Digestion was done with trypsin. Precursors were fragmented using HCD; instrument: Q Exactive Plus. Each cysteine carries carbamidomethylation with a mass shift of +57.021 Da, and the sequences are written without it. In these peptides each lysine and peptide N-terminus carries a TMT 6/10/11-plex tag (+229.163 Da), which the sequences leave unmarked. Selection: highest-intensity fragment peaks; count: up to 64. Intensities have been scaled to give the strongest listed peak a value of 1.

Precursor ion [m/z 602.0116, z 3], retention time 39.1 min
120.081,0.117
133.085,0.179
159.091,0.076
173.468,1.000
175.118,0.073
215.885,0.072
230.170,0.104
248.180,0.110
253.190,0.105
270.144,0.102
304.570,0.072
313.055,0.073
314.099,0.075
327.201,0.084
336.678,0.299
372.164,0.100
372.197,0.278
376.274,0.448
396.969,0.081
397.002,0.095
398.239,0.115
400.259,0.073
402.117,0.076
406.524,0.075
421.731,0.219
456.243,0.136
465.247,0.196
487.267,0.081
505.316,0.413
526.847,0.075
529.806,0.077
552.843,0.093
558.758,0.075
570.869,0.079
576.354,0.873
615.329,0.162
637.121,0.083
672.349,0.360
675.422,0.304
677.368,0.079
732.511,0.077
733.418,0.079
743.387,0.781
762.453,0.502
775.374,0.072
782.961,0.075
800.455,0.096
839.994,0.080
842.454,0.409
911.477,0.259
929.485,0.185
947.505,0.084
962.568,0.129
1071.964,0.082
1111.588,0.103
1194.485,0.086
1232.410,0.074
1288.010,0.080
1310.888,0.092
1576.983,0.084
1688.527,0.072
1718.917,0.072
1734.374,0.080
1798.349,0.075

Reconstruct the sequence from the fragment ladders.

Precursor record: m/z 602.0116 | charge 3+ | neutral mass 1803.013 Da.

y series, read from the C-terminus, beginning at water plus a proton (19.018):
y1 376.274: +357.256 = K(+229.16)
y2 505.316: +129.042 = E
y3 576.354: +71.038 = A
y4 675.422: +99.068 = V
y5 762.453: +87.031 = S
y7 962.568: +200.115 = maybe L/I + S, or T + V; order not shown
Mass difference, last y ion to MH+: 841.45 = residues not identified by this step

b series from the N-terminal end, starting value H+ (1.007):
b ion 487.267: +486.260 = maybe A + W, or C(+57.02) + P, or E + Q, after taking off the terminal +229.16; order not shown
b ion 615.329: +128.062 = Q
b ion 672.349: +57.020 = G
b ion 743.387: +71.038 = A
b ion 842.454: +99.067 = V
b ion 929.485: +87.031 = S

From b 929.485, y 762.453 and the neutral mass: 113.09 = L/I

The steps fix [gap 486.260]QGAVSLSVAEK, where a mass stands for residues that they leave open. Leu and Ile weigh the same, so both are written L.

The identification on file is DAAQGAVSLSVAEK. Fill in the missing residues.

486.260 Da is [+229.1629]-DAA, whose residues add up to 486.264.
Peptide mass: 1803.014 Da (calculated).

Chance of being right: 0.99
Fragment annotation:
ion	m/z
y3	576.354
b6	743.387
y5	762.453
y1	376.274
y2	505.316
b7	842.454
b5	672.349
y4	675.422
b8-H2O	911.477
b8	929.485
b4	615.329
y7	962.568
cleaved tag	230.170
b10-H2O	1111.588
b3	487.267